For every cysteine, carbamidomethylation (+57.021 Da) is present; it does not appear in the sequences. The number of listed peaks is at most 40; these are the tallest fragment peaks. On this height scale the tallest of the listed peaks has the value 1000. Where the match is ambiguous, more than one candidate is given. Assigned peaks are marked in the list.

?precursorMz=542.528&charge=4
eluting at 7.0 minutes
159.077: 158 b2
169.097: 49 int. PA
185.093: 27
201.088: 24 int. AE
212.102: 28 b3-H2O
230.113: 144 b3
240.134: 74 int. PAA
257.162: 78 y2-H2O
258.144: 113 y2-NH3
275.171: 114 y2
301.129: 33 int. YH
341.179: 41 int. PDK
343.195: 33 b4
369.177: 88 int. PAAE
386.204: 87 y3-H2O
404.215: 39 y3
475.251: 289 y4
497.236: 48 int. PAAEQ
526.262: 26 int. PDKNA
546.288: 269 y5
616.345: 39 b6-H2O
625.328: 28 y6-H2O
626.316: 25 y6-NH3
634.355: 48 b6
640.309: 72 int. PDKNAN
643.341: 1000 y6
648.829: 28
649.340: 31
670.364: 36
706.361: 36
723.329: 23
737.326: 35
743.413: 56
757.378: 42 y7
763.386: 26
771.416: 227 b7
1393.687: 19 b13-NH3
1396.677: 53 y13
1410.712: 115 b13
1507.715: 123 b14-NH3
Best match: TGALKYHPDKNANNPAAEQK (99%)
Matched intensity: 92%
Bonds covered: 11 of 19
Protein: Mitochondrial protein import protein MAS5 (SMACR_00364, A0A8S8ZR98)

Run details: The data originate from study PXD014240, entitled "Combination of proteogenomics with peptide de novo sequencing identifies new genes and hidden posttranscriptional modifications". In terms of species, the sample is from Sordaria macrospora. Recorded for this sample: strain: R19027 (wild type); genotype: wild type; genome: PRJNA391581; material: mycelium; time: 7 days; medium: BMM liquid medium; method: trypsin digestion, pH 8. The protease here was trypsin.